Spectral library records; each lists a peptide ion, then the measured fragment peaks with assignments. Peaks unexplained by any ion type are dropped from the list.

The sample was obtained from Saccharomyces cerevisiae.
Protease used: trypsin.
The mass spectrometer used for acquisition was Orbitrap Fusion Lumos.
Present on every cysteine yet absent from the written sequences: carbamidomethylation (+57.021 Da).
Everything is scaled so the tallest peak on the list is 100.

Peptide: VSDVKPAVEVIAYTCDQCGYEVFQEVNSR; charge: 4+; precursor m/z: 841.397
#1 175.119 | 4 = y1
#2 262.151 | 11 = y2
#3 276.134 | 7 = internal-FQ
#4 293.113 | 4 = internal-YE
#5 302.135 | 5 = b3
#6 357.680 | 4 = y6-H2O 2+
#7 373.208 | 5 = a4
#8 376.194 | 28 = y3
#9 397.208 | 5 = internal-PAVE
#10 401.203 | 8 = b4
#11 404.124 | 6 = internal-CDQ
#12 440.220 | 9 = y7 2+
#13 463.253 | 16 = b9 2+
#14 475.263 | 31 = y4
#15 496.277 | 7 = internal-PAVEV
#16 505.171 | 4 = internal-TCDQ
#17 510.166 | 4 = internal-CGYE
#18 512.788 | 32 = b10 2+
#19 529.298 | 4 = b5
#20 569.330 | 20 = b11 2+
#21 604.305 | 46 = y5
#22 604.848 | 16 = b12 2+
#23 609.361 | 4 = internal-PAVEVI
#24 697.388 | 4 = b7
#25 714.353 | 4 = y6-H2O
#26 715.338 | 8 = y6-NH3
#27 732.364 | 56 = y6
#28 736.904 | 6 = b14 2+
#29 796.457 | 9 = b8
#30 862.407 | 5 = y7-NH3
#31 879.432 | 100 = y7
#32 925.500 | 61 = b9
#33 978.500 | 37 = y8
#34 1024.568 | 71 = b10
#35 1037.982 | 4 = b19-H2O 2+
#36 1090.526 | 4 = y9-NH3
#37 1107.544 | 35 = y9
#38 1137.652 | 15 = b11
#39 1184.537 | 5 = b21-NH3 2+
#40 1193.041 | 3 = b21 2+
#41 1208.689 | 17 = b12
#42 1270.607 | 9 = y10
#43 1327.628 | 20 = y11
#44 1371.752 | 5 = b13
#45 1487.659 | 13 = y12
Match confidence: 0.99

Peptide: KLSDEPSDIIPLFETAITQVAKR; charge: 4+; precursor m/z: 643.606
#1 175.119 | 2 = y1
#2 183.149 | 6 = internal-IP-CO
#3 211.144 | 5 = internal-IP
#4 282.109 | 1 = internal-PSD-H2O
#5 300.119 | 2 = internal-PSD
#6 351.717 | 1 = y6 2+
#7 358.213 | 2 = internal-PLF
#8 374.251 | 2 = y3
#9 427.698 | 2 = b8-H2O 2+
#10 436.704 | 3 = b8 2+
#11 444.246 | 1 = b4
#12 473.320 | 2 = y4
#13 487.256 | 3 = internal-PLFE
#14 491.953 | 19 = y13 3+
#15 493.246 | 2 = b9 2+
#16 494.301 | 2 = y9 2+
#17 558.822 | 2 = y10 2+
#18 573.288 | 5 = b5
#19 588.303 | 2 = internal-PLFET
#20 601.378 | 3 = y5
#21 623.352 | 1 = y11-H2O 2+
#22 632.357 | 16 = y11 2+
#23 659.340 | 3 = internal-PLFETA
#24 688.899 | 6 = y12 2+
#25 702.426 | 8 = y6
#26 728.420 | 3 = y13-H2O 2+
#27 737.425 | 100 = y13 2+
#28 757.373 | 1 = b7
#29 793.967 | 7 = y14 2+
#30 815.510 | 5 = y7
#31 850.509 | 1 = y15 2+
#32 854.389 | 2 = b8-H2O
#33 872.400 | 32 = b8
#34 886.547 | 5 = y8
#35 908.022 | 1 = y16 2+
#36 957.488 | 2 = a9
#37 967.473 | 3 = b9-H2O
#38 985.483 | 46 = b9
#39 987.594 | 7 = y9
#40 1080.557 | 1 = b10-H2O
#41 1098.567 | 11 = b10
#42 1116.637 | 5 = y10
#43 1263.705 | 7 = y11
Match confidence: 0.99